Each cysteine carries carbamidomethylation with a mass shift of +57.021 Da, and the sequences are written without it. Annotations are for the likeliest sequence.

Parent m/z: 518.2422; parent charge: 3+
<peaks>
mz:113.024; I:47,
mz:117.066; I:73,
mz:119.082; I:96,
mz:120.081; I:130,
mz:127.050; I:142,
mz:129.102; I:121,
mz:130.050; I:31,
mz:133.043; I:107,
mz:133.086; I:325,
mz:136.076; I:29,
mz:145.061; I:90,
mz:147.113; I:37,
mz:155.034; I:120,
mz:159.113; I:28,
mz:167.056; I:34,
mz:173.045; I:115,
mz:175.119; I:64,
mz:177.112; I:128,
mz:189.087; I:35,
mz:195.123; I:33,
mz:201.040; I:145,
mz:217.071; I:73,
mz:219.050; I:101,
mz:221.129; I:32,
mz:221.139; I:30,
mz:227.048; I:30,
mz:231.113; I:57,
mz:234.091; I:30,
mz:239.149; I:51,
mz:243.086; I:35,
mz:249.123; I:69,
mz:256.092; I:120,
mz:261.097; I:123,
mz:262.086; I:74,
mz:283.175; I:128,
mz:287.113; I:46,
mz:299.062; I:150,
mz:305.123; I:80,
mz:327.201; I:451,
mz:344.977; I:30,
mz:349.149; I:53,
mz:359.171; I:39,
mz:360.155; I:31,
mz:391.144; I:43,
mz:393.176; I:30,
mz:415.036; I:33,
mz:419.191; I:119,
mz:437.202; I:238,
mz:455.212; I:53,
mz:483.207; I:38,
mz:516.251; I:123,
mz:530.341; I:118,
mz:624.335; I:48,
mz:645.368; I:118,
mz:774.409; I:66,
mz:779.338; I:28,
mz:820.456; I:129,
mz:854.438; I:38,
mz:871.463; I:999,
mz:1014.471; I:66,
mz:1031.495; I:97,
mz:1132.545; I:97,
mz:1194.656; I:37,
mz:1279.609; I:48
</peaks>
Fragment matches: 175.119 = y1 +R, 530.341 = y4 +NKI, 645.368 = y5 +D, 774.409 = y6 +E, 871.463 = y7 +P, 1031.495 = y8 +C, 516.251 = y8^2, 1132.545 = y9 +T, 1279.609 = y10 +F, 145.061 = b2 +GS, 854.438 = y7-17, 1014.471 = y8-17, 127.050 = b2-18, 256.092 = b3-18, 117.066 = a2, 120.081 = imm. F, 133.043 = imm. C(cam)
Peptide: GSEFTCPEDNKIR - high, 99%
Molecular formula: C64H101N19O24S
Precursor error: +3.9 ppm
Cleavages seen: 9 of 12
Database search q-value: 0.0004
Protein: Filamin-A-interacting protein 1 (Filip1, Q9CS72)
Residues: 618-630
Protein's organism: Mus musculus
Neutral mass: 1551.705 Da

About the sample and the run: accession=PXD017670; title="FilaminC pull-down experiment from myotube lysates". Organisms in this study: Homo sapiens and Mus musculus. Cleavage enzyme: trypsin. The instrument was Q Exactive. Note that fragments of known charge are reported as if singly charged.